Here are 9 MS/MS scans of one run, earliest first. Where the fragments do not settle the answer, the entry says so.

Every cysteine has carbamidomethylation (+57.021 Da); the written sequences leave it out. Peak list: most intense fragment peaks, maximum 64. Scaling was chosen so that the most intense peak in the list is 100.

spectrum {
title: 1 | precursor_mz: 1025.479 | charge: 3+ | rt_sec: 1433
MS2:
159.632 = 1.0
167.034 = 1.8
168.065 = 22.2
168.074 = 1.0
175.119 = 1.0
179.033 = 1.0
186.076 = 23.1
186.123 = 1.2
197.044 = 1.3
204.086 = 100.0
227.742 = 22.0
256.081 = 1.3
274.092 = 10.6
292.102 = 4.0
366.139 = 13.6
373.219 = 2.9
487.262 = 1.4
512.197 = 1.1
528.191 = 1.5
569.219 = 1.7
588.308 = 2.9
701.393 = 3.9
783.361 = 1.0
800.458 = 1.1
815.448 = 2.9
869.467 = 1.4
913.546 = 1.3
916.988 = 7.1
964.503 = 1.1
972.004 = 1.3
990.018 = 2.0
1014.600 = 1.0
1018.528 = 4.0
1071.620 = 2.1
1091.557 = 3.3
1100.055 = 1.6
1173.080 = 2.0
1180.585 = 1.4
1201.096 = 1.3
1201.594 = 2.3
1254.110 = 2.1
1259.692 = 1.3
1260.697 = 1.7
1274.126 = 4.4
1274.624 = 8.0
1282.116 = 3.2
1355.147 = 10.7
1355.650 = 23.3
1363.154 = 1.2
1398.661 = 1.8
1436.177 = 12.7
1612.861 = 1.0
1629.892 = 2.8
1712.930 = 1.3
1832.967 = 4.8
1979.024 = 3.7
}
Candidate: GKANSTGTLVITNPTR carrying about 1445 Da of N-glycan of unsettled composition
ID confidence: 90%
Labelled peaks: 168.065 HexNAc-2H2O oxonium; 175.119 y1; 186.076 HexNAc-H2O oxonium; 186.123 b2; 204.086 HexNAc oxonium; 366.139 HexHexNAc oxonium; 373.219 y3; 487.262 y4; 512.197 HexHexNAcFuc oxonium; 528.191 Hex2HexNAc oxonium; 588.308 y5; 701.393 y6; 800.458 y7; 815.448 Y0^2; 913.546 y8; 916.988 Y1^2; 990.018 Y1+Fuc^2; 1014.600 y9; 1018.528 Y2^2; 1071.620 y10; 1091.557 Y2+Fuc^2; 1180.585 Y4^2; 1259.692 y12; 1260.697 y12 M+1; 1629.892 Y0; 1832.967 Y1; 1979.024 Y1+Fuc

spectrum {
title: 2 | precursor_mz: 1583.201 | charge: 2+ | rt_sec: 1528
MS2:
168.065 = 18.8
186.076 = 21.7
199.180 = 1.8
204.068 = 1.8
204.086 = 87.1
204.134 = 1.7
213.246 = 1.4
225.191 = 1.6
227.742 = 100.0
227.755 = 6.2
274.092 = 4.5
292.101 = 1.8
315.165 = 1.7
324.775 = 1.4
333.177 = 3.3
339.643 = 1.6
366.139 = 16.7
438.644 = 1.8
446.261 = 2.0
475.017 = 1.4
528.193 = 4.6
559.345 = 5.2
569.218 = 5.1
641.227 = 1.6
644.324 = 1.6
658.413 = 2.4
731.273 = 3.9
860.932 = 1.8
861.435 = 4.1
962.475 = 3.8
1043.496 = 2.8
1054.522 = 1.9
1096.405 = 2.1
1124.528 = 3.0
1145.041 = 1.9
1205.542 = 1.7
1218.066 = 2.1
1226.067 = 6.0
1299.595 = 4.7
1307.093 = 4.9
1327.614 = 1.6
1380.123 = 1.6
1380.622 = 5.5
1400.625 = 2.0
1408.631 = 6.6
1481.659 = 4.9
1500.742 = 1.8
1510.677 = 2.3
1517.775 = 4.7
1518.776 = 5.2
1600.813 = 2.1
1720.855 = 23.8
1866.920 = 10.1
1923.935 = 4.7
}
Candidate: NVETNNSTVLIEGK, glycosylated (about 1648 Da of glycan, composition uncertain)
ID confidence: 90%
Labelled peaks: 168.065 HexNAc-2H2O oxonium; 186.076 HexNAc-H2O oxonium; 204.086 HexNAc oxonium; 204.134 y2; 315.165 a3; 333.177 y3; 366.139 HexHexNAc oxonium; 446.261 y4; 528.193 Hex2HexNAc oxonium; 559.345 y5; 644.324 y12-17^2; 658.413 y6; 860.932 Y1^2; 962.475 Y2^2; 1043.496 Y3^2; 1054.522 b10-18; 1124.528 Y4^2; 1205.542 Y5^2; 1517.775 Y0; 1518.776 Y0 M+1; 1720.855 Y1; 1866.920 Y1+Fuc; 1923.935 Y2

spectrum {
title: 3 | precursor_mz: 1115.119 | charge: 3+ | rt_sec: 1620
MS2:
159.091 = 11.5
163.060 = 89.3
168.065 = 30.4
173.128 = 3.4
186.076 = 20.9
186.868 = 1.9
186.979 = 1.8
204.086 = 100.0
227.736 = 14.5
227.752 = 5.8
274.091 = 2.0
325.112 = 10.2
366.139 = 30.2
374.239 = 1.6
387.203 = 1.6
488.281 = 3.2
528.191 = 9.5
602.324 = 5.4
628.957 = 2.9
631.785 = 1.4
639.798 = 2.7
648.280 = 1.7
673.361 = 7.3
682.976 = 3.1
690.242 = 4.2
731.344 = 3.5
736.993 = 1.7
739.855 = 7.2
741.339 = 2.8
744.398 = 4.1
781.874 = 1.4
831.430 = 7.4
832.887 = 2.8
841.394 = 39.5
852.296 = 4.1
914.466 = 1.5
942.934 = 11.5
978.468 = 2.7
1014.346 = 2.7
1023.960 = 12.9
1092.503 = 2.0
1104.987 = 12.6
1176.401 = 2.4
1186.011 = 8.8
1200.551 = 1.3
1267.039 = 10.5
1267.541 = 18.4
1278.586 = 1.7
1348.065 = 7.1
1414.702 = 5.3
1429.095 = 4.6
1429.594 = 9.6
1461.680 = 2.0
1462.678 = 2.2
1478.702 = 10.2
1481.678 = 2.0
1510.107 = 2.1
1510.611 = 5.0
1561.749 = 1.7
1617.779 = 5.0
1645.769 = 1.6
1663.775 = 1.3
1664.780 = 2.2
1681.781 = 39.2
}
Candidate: SLWNM(ox)SAANNNIK plus an N-glycan near 1865 Da; its composition is open
ID confidence: 90%
Labelled peaks: 159.091 imm. W; 168.065 HexNAc-2H2O oxonium; 173.128 a2; 186.076 HexNAc-H2O oxonium; 204.086 HexNAc oxonium; 366.139 HexHexNAc oxonium; 374.239 y3; 387.203 b3; 488.281 y4; 528.191 Hex2HexNAc oxonium; 602.324 y5; 628.957 Y2^3; 639.798 y11^2; 648.280 b5; 673.361 y6; 682.976 Y3^3; 736.993 Y4^3; 739.855 Y0^2; 744.398 y7; 831.430 y8; 841.394 Y1^2; 914.466 y9-64; 942.934 Y2^2; 978.468 y9; 1023.960 Y3^2; 1092.503 y10; 1104.987 Y4^2; 1186.011 Y5^2; 1278.586 y11; 1478.702 Y0; 1681.781 Y1

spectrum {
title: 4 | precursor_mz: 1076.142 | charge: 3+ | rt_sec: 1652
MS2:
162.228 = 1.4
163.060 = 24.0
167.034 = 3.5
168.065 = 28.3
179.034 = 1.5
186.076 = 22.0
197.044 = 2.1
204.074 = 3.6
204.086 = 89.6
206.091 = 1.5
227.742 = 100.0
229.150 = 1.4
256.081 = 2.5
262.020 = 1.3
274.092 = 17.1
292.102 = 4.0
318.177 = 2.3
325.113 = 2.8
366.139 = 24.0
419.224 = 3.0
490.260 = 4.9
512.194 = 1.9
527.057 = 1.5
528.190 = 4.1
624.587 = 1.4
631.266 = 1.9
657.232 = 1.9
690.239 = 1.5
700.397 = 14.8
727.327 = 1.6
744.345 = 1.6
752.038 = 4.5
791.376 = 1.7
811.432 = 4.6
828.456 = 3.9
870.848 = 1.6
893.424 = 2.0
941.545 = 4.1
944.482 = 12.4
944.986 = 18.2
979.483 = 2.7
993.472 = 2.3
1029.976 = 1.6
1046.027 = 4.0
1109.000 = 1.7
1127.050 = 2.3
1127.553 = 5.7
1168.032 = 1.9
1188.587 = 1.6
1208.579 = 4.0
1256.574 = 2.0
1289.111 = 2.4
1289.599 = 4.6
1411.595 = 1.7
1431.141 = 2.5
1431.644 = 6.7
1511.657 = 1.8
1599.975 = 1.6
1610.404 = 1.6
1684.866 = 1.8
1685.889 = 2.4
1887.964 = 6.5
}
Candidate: TNQSAELIQPIATNGK with an N-glycan of about 1541 Da, composition not settled, taking the precursor as the M+1 isotope peak
ID confidence: 90%
Labelled peaks: 168.065 HexNAc-2H2O oxonium; 186.076 HexNAc-H2O oxonium; 204.086 HexNAc oxonium; 318.177 y3; 366.139 HexHexNAc oxonium; 419.224 y4; 490.260 y5; 528.190 Hex2HexNAc oxonium; 631.266 b6; 700.397 y7; 727.327 b7-17; 744.345 b7; 811.432 y8-17; 828.456 y8; 941.545 y9; 944.482 Y1^2; 944.986 Y1^2 M+1; 1046.027 Y2^2; 1127.050 Y3^2; 1127.553 Y3^2 M+1; 1289.111 Y5^2; 1887.964 Y1

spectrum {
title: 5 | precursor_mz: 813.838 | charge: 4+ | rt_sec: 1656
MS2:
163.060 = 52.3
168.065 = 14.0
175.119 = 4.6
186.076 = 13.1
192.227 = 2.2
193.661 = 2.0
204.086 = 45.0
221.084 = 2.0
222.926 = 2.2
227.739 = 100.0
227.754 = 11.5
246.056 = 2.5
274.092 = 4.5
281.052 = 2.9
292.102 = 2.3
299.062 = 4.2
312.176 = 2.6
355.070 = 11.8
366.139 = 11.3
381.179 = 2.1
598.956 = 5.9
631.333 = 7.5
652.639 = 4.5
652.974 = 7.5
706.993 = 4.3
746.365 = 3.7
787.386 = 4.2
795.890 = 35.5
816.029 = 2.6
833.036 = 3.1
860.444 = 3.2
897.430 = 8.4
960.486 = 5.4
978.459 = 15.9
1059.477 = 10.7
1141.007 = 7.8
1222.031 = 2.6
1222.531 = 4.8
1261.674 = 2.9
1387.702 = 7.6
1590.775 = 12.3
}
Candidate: EANLTLDGYVHR, glycosylated (about 1865 Da of glycan, composition uncertain)
ID confidence: 90%
Labelled peaks: 168.065 HexNAc-2H2O oxonium; 175.119 y1; 186.076 HexNAc-H2O oxonium; 204.086 HexNAc oxonium; 312.176 y2; 366.139 HexHexNAc oxonium; 631.333 y5; 652.639 Y3^3; 652.974 Y3^3 M+1; 746.365 y6; 795.890 Y1^2; 897.430 Y2^2; 960.486 y8; 978.459 Y3^2; 1059.477 Y4^2; 1387.702 Y0; 1590.775 Y1

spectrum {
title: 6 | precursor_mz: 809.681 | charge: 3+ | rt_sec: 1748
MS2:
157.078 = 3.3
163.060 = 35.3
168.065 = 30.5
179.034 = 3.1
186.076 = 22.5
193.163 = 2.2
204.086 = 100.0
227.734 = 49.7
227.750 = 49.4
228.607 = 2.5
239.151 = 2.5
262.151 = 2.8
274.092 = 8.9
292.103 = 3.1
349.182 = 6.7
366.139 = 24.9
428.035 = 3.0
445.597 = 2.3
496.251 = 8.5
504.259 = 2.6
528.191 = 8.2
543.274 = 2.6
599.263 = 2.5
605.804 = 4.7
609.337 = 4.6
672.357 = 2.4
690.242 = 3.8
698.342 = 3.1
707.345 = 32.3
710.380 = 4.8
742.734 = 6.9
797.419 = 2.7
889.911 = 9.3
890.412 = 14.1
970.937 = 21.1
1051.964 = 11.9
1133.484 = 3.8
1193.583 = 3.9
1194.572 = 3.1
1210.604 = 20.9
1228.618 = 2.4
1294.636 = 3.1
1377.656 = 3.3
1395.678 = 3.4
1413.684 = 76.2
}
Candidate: GELNSTLFSSR with an N-glycan of about 1216 Da, composition not settled
ID confidence: 90%
Labelled peaks: 168.065 HexNAc-2H2O oxonium; 186.076 HexNAc-H2O oxonium; 204.086 HexNAc oxonium; 262.151 y2; 349.182 y3; 366.139 HexHexNAc oxonium; 496.251 y4; 504.259 y9-17^2; 528.191 Hex2HexNAc oxonium; 605.804 Y0^2; 609.337 y5; 698.342 b7-17; 707.345 Y1^2; 710.380 y6; 797.419 y7; 889.911 Y3^2; 890.412 Y3^2 M+1; 970.937 Y4^2; 1051.964 Y5^2; 1210.604 Y0; 1413.684 Y1

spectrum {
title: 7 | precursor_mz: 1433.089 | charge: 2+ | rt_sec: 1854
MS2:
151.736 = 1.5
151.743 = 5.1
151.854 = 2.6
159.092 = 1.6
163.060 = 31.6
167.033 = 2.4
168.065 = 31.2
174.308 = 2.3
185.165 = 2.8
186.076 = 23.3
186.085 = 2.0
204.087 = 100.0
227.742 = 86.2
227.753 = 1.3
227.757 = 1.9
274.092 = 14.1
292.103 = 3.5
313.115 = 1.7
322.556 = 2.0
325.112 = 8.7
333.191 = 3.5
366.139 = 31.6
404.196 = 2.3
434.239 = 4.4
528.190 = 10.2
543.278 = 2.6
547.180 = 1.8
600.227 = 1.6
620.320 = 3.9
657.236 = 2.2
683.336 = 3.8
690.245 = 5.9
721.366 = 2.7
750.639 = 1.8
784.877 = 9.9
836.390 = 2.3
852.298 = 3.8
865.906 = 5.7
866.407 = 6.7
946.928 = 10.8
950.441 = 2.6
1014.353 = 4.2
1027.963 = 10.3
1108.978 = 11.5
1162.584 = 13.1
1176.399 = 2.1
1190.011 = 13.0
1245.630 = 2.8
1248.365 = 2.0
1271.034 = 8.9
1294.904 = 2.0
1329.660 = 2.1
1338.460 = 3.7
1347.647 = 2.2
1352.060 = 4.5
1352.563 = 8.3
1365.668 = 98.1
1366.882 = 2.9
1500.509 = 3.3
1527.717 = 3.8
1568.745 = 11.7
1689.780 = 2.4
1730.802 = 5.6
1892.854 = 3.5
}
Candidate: VINDTWTWK with an N-glycan of about 1703 Da, composition not settled
ID confidence: 90%
Labelled peaks: 159.092 imm. W; 168.065 HexNAc-2H2O oxonium; 185.165 a2; 186.076 HexNAc-H2O oxonium; 204.087 HexNAc oxonium; 333.191 y2; 366.139 HexHexNAc oxonium; 434.239 y3; 528.190 Hex2HexNAc oxonium; 543.278 b5; 620.320 y4; 683.336 Y1^2; 721.366 y5; 784.877 Y2^2; 836.390 y6; 865.906 Y3^2; 866.407 Y3^2 M+1; 946.928 Y4^2; 950.441 y7; 1027.963 Y5^2; 1162.584 Y0; 1365.668 Y1; 1568.745 Y2; 1730.802 Y3; 1892.854 Y4

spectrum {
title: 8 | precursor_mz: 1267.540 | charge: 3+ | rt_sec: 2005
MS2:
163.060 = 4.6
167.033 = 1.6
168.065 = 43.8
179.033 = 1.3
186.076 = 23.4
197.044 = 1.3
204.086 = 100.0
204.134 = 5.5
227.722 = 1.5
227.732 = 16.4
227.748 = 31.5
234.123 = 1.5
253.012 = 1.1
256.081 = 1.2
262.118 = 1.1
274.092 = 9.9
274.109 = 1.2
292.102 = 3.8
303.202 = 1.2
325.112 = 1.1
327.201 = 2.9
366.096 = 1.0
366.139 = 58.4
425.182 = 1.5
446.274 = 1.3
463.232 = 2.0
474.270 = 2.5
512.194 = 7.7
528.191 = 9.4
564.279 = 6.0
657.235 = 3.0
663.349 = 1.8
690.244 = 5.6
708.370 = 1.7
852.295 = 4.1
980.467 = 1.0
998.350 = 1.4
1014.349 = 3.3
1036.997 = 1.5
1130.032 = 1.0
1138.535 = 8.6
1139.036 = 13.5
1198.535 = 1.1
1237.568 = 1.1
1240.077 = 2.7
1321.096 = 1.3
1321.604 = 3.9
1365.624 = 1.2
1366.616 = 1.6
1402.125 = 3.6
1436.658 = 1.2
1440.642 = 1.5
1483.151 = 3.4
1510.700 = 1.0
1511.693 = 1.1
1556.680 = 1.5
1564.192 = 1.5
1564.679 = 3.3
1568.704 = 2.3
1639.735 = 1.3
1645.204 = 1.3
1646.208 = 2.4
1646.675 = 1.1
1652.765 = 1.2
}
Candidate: VINFYAGANQSMNVTCVGK, glycosylated (about 1728 Da of glycan, composition uncertain)
ID confidence: 90%
Labelled peaks: 168.065 HexNAc-2H2O oxonium; 186.076 HexNAc-H2O oxonium; 204.086 HexNAc oxonium; 204.134 y2; 234.123 internal-NF-28; 262.118 internal-NF; 303.202 y3; 327.201 b3; 366.139 HexHexNAc oxonium; 425.182 internal-NFY; 446.274 a4; 463.232 y4; 474.270 b4; 512.194 HexHexNAcFuc oxonium; 528.191 Hex2HexNAc oxonium; 564.279 y5; 663.349 y6; 708.370 b6; 1036.997 Y0^2; 1138.535 Y1^2; 1139.036 Y1^2 M+1; 1237.568 y11; 1240.077 Y2^2; 1321.096 Y3^2; 1321.604 Y3^2 M+1; 1365.624 y13; 1366.616 y13 M+1; 1402.125 Y4^2; 1436.658 y14; 1483.151 Y5^2

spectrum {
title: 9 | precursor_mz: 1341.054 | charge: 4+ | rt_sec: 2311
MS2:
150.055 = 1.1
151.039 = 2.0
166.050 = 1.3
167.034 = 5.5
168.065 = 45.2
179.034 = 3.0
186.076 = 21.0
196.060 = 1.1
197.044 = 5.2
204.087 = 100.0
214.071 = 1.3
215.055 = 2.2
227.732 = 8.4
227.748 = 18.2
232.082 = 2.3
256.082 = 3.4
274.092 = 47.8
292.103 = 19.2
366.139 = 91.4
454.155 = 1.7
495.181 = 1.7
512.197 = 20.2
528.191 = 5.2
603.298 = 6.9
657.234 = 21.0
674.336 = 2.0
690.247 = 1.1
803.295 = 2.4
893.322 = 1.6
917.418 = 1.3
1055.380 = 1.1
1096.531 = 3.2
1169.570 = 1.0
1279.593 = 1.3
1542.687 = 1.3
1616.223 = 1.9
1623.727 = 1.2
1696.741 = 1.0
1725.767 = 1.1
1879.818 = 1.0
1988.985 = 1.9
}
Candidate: no reliable match

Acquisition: For digestion, trypsin was used. Peptides were fragmented with HCD.